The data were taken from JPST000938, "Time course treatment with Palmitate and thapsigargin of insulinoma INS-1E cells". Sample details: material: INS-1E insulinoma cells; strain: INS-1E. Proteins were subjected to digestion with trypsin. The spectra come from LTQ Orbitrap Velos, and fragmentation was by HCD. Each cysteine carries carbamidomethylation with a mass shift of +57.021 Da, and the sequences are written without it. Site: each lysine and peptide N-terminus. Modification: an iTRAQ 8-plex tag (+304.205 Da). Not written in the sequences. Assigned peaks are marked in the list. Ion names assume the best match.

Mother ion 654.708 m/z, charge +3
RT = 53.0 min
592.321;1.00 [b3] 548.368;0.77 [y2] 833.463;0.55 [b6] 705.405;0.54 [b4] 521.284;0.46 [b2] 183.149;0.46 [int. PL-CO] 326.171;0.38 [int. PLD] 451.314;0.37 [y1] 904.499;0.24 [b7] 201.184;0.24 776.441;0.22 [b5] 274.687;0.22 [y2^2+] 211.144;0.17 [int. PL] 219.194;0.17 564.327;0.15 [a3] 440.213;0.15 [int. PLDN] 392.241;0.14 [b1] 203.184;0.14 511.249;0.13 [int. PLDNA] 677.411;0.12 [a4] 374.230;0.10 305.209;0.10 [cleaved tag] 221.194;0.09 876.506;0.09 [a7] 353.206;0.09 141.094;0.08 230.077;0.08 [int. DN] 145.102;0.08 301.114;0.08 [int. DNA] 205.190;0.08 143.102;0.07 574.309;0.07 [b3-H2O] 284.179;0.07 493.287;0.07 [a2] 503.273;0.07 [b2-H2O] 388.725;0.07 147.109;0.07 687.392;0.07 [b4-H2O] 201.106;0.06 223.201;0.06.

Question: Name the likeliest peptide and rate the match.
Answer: SEALAGAPLDNAPK
Probability: 0.99

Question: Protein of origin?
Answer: Large ribosomal subunit protein bL12m (Mrpl12, D3ZXF9, Rattus norvegicus), residues 121 to 134.

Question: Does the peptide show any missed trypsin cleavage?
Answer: There are none.